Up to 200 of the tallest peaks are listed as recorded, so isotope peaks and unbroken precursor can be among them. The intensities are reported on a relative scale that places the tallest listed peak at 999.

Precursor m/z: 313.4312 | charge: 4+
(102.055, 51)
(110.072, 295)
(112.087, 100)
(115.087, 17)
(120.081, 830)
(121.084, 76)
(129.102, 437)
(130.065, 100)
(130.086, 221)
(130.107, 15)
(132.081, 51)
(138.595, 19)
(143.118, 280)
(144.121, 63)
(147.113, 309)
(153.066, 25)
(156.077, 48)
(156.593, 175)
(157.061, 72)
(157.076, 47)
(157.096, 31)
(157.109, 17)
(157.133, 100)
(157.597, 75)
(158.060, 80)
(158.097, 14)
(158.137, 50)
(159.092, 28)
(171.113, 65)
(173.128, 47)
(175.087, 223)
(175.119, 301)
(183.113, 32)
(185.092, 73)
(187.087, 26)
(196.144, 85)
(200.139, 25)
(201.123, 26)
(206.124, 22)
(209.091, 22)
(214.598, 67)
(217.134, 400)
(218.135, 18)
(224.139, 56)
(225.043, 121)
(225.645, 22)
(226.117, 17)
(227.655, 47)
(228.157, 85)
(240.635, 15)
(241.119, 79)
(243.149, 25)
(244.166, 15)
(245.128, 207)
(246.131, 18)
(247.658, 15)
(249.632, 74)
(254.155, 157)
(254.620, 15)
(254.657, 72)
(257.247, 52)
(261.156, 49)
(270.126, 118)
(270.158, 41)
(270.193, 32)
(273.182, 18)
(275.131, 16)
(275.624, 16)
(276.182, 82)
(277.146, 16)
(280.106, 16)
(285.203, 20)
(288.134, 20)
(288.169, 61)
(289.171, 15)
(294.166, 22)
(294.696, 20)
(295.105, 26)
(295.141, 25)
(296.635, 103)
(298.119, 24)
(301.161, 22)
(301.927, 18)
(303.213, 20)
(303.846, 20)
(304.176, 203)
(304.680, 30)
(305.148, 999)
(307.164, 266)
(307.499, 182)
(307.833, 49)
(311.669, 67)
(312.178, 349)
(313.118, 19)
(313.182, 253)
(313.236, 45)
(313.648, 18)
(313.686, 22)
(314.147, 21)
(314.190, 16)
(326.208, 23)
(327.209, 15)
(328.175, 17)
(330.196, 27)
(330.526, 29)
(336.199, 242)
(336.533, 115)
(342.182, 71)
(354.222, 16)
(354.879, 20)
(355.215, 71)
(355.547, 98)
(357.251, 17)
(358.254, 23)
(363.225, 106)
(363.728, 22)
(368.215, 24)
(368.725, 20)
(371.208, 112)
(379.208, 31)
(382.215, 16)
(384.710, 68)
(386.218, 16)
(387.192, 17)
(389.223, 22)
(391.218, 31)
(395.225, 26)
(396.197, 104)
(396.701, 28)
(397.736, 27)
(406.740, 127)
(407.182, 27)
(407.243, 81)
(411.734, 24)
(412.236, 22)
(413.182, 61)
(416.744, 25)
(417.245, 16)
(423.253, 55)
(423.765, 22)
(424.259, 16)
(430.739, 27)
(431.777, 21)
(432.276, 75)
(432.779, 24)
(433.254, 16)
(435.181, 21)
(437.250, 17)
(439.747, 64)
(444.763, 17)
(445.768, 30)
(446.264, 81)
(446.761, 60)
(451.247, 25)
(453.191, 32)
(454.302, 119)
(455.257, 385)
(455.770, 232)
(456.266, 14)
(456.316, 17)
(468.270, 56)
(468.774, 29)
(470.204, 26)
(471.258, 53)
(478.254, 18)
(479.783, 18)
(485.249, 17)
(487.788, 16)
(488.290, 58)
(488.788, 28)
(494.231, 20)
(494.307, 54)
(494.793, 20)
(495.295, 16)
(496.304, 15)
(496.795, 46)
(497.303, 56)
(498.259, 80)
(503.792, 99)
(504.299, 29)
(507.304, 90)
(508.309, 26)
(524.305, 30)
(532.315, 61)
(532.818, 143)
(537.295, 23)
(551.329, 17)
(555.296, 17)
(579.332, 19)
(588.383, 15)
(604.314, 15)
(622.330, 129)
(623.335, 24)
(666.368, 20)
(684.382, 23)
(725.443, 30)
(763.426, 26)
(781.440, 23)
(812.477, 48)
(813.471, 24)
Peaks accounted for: y1+ +K at 147.113, y5+ at 588.383, y5++ at 294.696, y6+ +H at 725.443, y6++ at 363.225, y7+ +S at 812.477, y7++ at 406.740, y8+++ +P at 303.846, y9++ +P at 503.792, y9+++ at 336.199, b2+ +PF at 245.128, b3+ +P at 342.182, y1-H2O+ at 129.102, y1-NH3+ at 130.086, y2-H2O+ at 200.139, y2-NH3+ at 201.123, y6-H2O++ at 354.222, y7-H2O++ at 397.736, y8-H2O++ at 446.264, y9-H2O++ at 494.793, a2+ at 217.134, internal PSHR at 478.254, H immonium at 110.072, R-NH3 immonium at 112.087, F immonium at 120.081, F immonium isotope at 121.084, y1-H2O+ isotope at 130.107, a2+ isotope at 218.135, b2+ isotope at 246.131, y9+++ isotope at 336.533, y6++ isotope at 363.728, y7++ isotope at 407.243, y9-H2O++ isotope at 495.295
Putative peptide: PFPPSHRLTAK
Confidence in the match: 99%
Formula: C58H91N17O14 | Monoisotopic mass: 1249.6931 Da | Intensity explained: 29% | Cleavages seen: 6 of 10 | Taxon: Mus musculus | Observed mass: 1249.696 Da

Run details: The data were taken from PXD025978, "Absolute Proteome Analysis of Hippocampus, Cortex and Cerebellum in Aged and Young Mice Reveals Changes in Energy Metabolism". This one is from Mus musculus. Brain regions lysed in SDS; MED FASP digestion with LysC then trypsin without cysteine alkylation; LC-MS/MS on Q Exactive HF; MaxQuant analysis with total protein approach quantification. Recorded for this sample: strain: C57BL/10J; extract: SDS lysate, MED FASP LysC and trypsin digest. Digested with trypsin. Precursors were fragmented using HCD; instrument: Q Exactive HF.